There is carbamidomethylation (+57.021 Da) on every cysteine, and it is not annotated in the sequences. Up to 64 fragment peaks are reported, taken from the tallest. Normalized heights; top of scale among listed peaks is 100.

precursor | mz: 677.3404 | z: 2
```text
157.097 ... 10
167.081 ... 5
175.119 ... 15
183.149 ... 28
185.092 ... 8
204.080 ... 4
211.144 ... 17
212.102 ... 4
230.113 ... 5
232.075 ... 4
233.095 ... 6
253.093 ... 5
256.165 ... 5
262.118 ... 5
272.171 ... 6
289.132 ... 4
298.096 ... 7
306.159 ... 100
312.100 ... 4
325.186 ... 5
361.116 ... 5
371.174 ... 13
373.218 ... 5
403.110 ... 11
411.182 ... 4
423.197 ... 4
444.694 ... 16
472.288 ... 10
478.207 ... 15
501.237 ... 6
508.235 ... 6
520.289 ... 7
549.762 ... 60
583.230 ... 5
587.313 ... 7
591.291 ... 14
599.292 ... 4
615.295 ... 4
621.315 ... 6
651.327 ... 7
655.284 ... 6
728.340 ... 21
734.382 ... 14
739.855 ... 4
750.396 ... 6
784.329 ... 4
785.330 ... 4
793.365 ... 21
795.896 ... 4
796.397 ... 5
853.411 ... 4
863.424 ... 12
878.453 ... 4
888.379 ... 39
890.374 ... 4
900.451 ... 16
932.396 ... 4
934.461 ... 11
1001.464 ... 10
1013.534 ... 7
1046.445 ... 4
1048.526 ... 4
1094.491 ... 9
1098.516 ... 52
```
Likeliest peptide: VGVPICHLGDMR
Estimated probability: 99%
PTMs: only the fixed ones
Calculated monoisotopic mass: 1352.6693 Da
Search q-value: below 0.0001
Protein match: Methylmalonyl-CoA mutase (SPO0368, Q5LXF8)
Protein positions: 76-87
Precursor neutral mass: 1352.666 Da
Order taken from the database: V1-G2, C6-H7, G9-D10
Explained peaks:
157.097 b(2)
175.119 y(1)
183.149 int. PI-CO
211.144 int. PI
256.165 b(3)
289.132 y(2)-NH3
298.096 int. CH
306.159 y(2)
371.174 int. PIC
411.182 int. ICH
423.197 int. HLGD
444.694 y(7)^2+
478.207 y(4)
501.237 y(8)^2+
508.235 int. PICH
549.762 y(9)^2+
591.291 y(5)
599.292 y(10)^2+
621.315 int. PICHL
888.379 y(7)
1001.464 y(8)
1048.526 b(10)
1098.516 y(9)

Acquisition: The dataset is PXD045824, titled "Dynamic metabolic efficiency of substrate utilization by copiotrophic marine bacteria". Organisms in this study: Alteromonas macleodii and Ruegeria pomeroyi DSS-3. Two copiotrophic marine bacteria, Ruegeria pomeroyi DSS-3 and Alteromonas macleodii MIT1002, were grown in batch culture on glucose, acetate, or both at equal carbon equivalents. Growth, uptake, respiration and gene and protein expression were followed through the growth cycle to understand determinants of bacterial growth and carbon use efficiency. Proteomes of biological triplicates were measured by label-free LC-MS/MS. Experimental condition: strain: DSS-3; material: cells; medium: acetate. Peptides were generated by digestion with trypsin. Data were collected on Orbitrap Fusion.